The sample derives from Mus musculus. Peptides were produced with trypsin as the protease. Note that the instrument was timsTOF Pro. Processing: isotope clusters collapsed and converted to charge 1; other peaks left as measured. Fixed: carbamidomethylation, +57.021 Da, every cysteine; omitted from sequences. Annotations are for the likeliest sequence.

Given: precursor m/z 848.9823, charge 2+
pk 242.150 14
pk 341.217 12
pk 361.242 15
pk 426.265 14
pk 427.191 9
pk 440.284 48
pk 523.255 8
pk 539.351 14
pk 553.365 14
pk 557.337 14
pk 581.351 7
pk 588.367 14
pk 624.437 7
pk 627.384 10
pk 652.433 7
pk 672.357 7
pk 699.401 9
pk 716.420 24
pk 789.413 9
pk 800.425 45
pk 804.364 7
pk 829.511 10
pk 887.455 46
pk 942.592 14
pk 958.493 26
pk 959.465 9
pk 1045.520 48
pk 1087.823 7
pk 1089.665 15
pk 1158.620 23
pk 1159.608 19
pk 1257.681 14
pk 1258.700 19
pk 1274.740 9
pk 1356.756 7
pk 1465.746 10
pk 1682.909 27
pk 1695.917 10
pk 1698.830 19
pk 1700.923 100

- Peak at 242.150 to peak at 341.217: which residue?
  Between the peaks lies a gap of 99.067, matching valine (V), for which the residue mass is 99.068.

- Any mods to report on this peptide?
  Yes, the peptide has deamidation on N12.

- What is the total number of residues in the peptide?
  The peptide is 17 residues long.

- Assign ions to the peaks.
  242.15 = b2, 341.22 = b3, 440.28 = b4, 539.35 = b5, 557.34 = y5, 624.44 = a6, 652.43 = b6, 672.36 = y6, 800.43 = y8, 887.46 = y9, 958.49 = y10, 1045.52 = y11, 1158.62 = y12, 1257.68 = y13, 1356.76 = y14

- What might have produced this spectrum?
  IQVVVLSASGAN[+0.9840]SVPVR - very high

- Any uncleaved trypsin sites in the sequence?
  Count: 0.

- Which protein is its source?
  Basement membrane-specific heparan sulfate proteoglycan core protein (Hspg2, E9PZ16), residues 2037 to 2053.

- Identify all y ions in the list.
  y5, y6, y8, y9, y10, y11, y12, y13 and y14.